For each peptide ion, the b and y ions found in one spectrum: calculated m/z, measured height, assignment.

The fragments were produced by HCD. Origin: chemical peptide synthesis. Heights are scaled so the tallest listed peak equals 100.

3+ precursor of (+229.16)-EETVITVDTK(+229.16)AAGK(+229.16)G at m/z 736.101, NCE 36
<peaks>
545.853   100 y7^2
688.371   23 b4
632.393   18 y5
488.255   17 b2
589.303   17 b3
801.456   17 b5
1116.599   16 b8
359.213   15 b1
490.319   14 y3
703.424   14 y10^2
561.356   12 y4
759.966   12 y11^2
603.366   10 y8^2
787.956   10 b10^2
809.501   7 y12^2
823.474   7 b11^2
902.503   7 b6
495.329   6 y6^2
860.024   6 y13^2
924.546   6 y14^2
652.901   5 y9^2
858.993   4 b12^2
1205.725   4 y8
433.297   3 y2
1405.842   3 y10
887.504   2 b13^2
1001.572   2 b7
1090.698   2 y7
1304.794   2 y9
1217.646   1 b9
1518.926   1 y11
</peaks>

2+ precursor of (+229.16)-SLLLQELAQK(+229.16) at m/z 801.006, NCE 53
<peaks>
317.202   100 b1
430.286   55 b2
543.370   30 b3
376.276   12 y1
656.454   9 b4
784.513   5 b5
504.334   3 y2
575.371   3 y3
913.556   2 b6
</peaks>

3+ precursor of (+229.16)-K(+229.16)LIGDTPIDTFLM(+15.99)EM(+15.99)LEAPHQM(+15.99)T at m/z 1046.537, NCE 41
<peaks>
493.326   100 b5^2
706.432   52 b9^2
985.645   37 b5
543.850   27 b6^2
629.271   24 y5
587.428   20 b1
756.956   20 b10^2
532.218   13 y4
592.376   13 b7^2
648.918   13 b8^2
700.512   13 b2
350.760   12 b2^2
1086.692   12 b6
407.302   11 b3^2
813.596   10 b3
830.490   10 b11^2
294.218   6 b1^2
395.159   6 y3
435.812   4 b4^2
700.308   4 y6
870.618   4 b4
887.032   4 b12^2
1411.856   4 b9
942.435   2 y8
1296.829   2 b8
120.066   1 y1
</peaks>

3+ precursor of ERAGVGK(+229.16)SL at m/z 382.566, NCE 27
<peaks>
464.282   100 b7^2
507.798   59 b8^2
219.134   32 y2
132.102   24 y1
414.210   22 b4
633.413   16 y4
513.278   12 b5
576.392   7 y3
286.151   3 b2
570.299   2 b6
</peaks>

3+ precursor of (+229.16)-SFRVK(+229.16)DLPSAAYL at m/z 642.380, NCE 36
<peaks>
596.366   100 b6^2
780.469   84 b10^2
815.988   81 b11^2
295.165   39 y2
744.951   36 b9^2
652.908   20 b7^2
132.102   16 y1
897.519   6 b12^2
701.435   5 b8^2
734.408   4 y7
804.969   3 y12^2
621.324   2 y6
1191.725   2 b6
317.202   1 b1
</peaks>